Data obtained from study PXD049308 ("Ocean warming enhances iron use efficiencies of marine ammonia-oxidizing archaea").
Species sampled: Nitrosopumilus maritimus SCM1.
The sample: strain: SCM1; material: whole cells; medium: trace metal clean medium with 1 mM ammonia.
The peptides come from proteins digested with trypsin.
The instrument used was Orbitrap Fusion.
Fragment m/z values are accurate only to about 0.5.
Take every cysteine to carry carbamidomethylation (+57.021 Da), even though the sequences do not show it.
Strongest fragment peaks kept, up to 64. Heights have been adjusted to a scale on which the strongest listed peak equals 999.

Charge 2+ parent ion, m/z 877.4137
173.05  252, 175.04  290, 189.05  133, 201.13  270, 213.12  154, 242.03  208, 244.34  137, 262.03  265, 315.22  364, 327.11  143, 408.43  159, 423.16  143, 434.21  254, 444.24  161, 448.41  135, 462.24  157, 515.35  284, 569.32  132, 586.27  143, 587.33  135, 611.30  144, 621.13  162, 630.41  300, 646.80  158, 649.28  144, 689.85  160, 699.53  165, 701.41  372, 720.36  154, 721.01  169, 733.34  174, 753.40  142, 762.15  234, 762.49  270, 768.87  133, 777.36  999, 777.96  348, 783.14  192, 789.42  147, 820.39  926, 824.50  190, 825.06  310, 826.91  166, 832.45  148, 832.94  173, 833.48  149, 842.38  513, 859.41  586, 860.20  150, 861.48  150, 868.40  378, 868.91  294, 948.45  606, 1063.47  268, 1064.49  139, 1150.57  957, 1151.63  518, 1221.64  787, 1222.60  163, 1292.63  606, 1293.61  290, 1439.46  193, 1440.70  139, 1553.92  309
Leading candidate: TVNFAASDKPMSNSER (99%)
Chemical formula: C72H116N22O27S; Theoretical neutral mass: 1752.8101 Da; Mass error: +1.6 ppm; Explained intensity: 56%; Bond coverage: 10 of 15; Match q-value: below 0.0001; Source protein: Phosphate ABC transporter, periplasmic phosphate-binding protein (Nmar_0479, A9A189); Organism: Nitrosopumilus maritimus; Measured neutral mass: 1752.813 Da; Residues whose order the peaks leave open: P10-E15
Peak assignments: 175.04 = y1; 820.39 = y7; 948.45 = y8; 1063.47 = y9; 1150.57 = y10; 1221.64 = y11; 611.30 = y11++; 1292.63 = y12; 646.80 = y12++; 720.36 = y13++; 1553.92 = y14; 777.36 = y14++; 826.91 = y15++; 201.13 = b2; 315.22 = b3; 462.24 = b4; 444.24 = b4-H2O; 515.35 = b5-H2O; 586.27 = b6-H2O; 789.42 = b8-NH3; 173.05 = a2; 434.21 = a4; 868.40 = precursor-H2O++; 1064.49 = y9 13C; 1151.63 = y10 13C; 1222.60 = y11 13C; 1293.61 = y12 13C